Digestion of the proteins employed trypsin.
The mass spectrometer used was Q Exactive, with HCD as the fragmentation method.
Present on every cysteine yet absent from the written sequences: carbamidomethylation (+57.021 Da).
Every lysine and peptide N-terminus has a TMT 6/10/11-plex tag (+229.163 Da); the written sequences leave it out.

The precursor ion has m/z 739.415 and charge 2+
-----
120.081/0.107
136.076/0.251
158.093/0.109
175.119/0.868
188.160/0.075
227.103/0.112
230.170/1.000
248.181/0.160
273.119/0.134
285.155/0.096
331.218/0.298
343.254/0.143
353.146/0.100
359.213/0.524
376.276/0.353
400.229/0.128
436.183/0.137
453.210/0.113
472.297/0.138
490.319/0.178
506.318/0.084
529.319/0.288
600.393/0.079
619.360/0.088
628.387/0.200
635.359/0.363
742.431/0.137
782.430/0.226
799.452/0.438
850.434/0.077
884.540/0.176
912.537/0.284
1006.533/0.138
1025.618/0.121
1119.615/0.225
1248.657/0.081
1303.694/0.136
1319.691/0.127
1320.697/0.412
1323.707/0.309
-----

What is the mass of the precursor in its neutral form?
1476.815 Da, calculated as (m/z − 1.00728) × 2.

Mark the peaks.
m/z 175.119: y1+
m/z 453.210: y3+
m/z 1006.533: y9+
m/z 1119.615: y10+
m/z 359.213: b1+
m/z 472.297: b2+
m/z 529.319: b3+
m/z 628.387: b4+
m/z 742.431: b5+
m/z 799.452: b6+
m/z 912.537: b7+
m/z 1025.618: b8+
m/z 158.093: y1-NH3+
m/z 273.119: y2-NH3+
m/z 436.183: y3-NH3+
m/z 782.430: b6-NH3+
m/z 331.218: a1+
m/z 600.393: a4+
m/z 884.540: a7+
m/z 285.155: int. NGL
m/z 136.076: imm. Y
m/z 230.170: cleaved tag

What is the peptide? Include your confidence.
1. ELGVNGLIYDR | secure, 99%

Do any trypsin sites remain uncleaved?
Zero missed sites.

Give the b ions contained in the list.
b1, b2, b3, b4, b5, b6, b7 and b8.